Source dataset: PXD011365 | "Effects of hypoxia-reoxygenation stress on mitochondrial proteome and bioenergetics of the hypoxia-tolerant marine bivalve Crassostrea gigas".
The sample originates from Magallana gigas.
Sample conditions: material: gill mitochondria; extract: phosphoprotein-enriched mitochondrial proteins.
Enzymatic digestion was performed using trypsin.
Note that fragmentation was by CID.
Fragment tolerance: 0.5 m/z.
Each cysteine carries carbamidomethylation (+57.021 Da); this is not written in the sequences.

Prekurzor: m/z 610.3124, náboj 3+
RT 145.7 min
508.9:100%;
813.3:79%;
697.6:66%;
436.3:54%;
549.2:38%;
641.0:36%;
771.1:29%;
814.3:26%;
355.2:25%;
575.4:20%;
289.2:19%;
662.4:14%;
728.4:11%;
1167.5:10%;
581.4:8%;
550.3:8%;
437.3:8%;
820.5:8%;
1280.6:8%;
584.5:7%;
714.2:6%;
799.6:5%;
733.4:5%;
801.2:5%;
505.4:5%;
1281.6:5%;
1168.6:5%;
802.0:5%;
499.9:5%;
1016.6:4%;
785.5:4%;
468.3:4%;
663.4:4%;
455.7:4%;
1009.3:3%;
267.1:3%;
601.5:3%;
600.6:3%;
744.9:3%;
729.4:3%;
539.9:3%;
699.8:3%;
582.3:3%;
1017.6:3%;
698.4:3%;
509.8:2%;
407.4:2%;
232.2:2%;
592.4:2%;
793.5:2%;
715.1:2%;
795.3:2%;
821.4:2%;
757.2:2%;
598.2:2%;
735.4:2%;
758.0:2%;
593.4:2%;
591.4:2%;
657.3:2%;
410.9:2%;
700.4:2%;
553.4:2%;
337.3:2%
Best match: WEDPEGVPVSALIFGGR [0.99]
Modifications: none
Molecular formula: C84H125N21O25
Calculated monoisotopic mass: 1827.9155 Da
Precursor neutral mass: 1827.915 Da
Peak labels:
508.9:100% "y10++";
813.3:79% "b7";
697.6:66% "b13++";
436.3:54% "y4";
549.2:38% "y5";
641.0:36% "b12++";
771.1:29% "b14++";
814.3:26% "b7 13C";
355.2:25% "unknown";
575.4:20% "b11-H2O++";
289.2:19% "y3";
662.4:14% "y6";
728.4:11% "unknown";
1167.5:10% "b11";
581.4:8% "unknown";
550.3:8% "y5 13C";
437.3:8% "y4 13C";
820.5:8% "y8";
1280.6:8% "b12";
584.5:7% "b11++";
714.2:6% "b6";
799.6:5% "unknown";
733.4:5% "y7";
801.2:5% "unknown";
505.4:5% "unknown";
1281.6:5% "b12 13C";
1168.6:5% "b11 13C";
802.0:5% "unknown";
499.9:5% "unknown";
1016.6:4% "y10";
785.5:4% "unknown";
468.3:4% "unknown";
663.4:4% "y6 13C";
455.7:4% "b8++";
1009.3:3% "unknown";
267.1:3% "unknown";
601.5:3% "unknown";
600.6:3% "unknown";
744.9:3% "unknown";
729.4:3% "unknown";
539.9:3% "unknown";
699.8:3% "y14++";
582.3:3% "unknown";
1017.6:3% "y10 13C";
698.4:3% "unknown";
509.8:2% "unknown";
407.4:2% "unknown";
232.2:2% "y2";
592.4:2% "unknown";
793.5:2% "unknown";
715.1:2% "b6 13C";
795.3:2% "b7-H2O";
821.4:2% "y8 13C";
757.2:2% "unknown";
598.2:2% "unknown";
735.4:2% "unknown";
758.0:2% "unknown";
593.4:2% "unknown";
591.4:2% "unknown";
657.3:2% "b5";
410.9:2% "unknown";
700.4:2% "unknown";
553.4:2% "unknown";
337.3:2% "unknown"